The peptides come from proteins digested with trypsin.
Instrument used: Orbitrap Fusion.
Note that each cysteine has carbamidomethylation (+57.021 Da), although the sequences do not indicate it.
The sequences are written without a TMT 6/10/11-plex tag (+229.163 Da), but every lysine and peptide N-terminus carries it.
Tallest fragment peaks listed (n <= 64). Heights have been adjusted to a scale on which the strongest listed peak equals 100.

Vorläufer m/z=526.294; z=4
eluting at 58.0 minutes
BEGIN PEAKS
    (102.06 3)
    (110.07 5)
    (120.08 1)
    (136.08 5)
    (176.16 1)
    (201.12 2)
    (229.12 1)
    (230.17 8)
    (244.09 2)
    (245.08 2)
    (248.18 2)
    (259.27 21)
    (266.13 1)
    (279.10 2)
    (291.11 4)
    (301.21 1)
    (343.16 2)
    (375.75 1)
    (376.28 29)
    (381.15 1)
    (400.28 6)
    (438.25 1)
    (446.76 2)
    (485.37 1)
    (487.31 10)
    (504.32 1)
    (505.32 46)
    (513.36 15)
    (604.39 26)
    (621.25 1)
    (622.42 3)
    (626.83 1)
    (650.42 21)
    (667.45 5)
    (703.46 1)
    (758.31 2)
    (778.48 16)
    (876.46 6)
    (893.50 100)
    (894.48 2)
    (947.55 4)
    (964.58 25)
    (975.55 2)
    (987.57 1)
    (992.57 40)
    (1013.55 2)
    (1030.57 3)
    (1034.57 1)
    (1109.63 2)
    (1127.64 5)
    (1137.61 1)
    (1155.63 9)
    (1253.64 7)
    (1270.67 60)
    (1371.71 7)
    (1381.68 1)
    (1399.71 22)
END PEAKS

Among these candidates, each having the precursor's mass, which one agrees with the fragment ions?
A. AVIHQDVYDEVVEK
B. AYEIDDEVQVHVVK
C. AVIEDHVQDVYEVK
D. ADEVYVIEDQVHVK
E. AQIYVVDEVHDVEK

A, that is, AVIHQDVYDEVVEK. b and y ions matched to peaks: 13 for A, 2 for B, 6 for C, 2 for D and 4 for E.

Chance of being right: 99%
Labelled peaks: {"Imm-E": 102.06, "Imm-H": 110.07, "Imm-Y": 136.08, "internal EV-CO": 201.12, "internal EV": 229.12, "intact tag": 230.17, "internal QD": 244.09, "internal DE": 245.08, "internal HQ": 266.13, "internal YD": 279.10, "b1": 301.21, "internal QDV": 343.16, "y1": 376.28, "internal HQD": 381.15, "b2": 400.28, "b6-H2O 2+": 438.25, "a3": 485.37, "y2-H2O": 487.31, "y2": 505.32, "b3": 513.36, "y3": 604.39, "a4": 622.42, "b9-H2O 2+": 626.83, "b4": 650.42, "y4": 703.46, "b5": 778.48, "a7": 964.58, "b7-NH3": 975.55, "b7": 992.57, "a8": 1127.64, "b8": 1155.63, "b9-NH3": 1253.64, "b9": 1270.67, "a10": 1371.71, "b10-H2O": 1381.68, "b10": 1399.71}